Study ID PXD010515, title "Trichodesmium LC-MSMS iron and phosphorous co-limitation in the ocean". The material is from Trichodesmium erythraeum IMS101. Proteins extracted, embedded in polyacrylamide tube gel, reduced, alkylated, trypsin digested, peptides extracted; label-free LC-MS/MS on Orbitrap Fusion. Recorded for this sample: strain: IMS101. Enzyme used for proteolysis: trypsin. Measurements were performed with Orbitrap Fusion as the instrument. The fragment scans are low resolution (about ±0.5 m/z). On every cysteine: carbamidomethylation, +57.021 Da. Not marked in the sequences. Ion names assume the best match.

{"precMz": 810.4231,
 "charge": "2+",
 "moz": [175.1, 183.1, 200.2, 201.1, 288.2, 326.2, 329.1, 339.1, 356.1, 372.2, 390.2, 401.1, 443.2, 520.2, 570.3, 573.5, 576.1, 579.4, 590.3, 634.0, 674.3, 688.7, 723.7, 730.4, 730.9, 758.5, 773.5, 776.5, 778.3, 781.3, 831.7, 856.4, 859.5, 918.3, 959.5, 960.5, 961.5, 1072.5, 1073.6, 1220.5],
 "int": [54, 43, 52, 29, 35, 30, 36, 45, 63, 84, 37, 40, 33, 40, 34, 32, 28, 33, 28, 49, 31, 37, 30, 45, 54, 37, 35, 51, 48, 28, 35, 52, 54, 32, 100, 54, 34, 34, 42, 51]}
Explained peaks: 175.1 y1 +R, 390.2 y3 +SQ, 730.4 y6 +LNL, 959.5 y8 +TQ, 1072.5 y9 +L, 401.1 b4, 520.2 a5, 960.5 y8+i
Candidate sequences: {"PSTDFLTQLNLSQR": "high, 90%"}
PTMs: none; Chemical formula: C70H114N20O24; Monoisotopic mass: 1618.8315 Da; Mass error: +0.1 ppm; Share of listed intensity explained: 24%; Backbone bonds with an ion: 6 of 13; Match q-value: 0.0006; From protein: ATP-dependent DNA helicase (Tery_4232, Q10WZ1); Residues: 2-15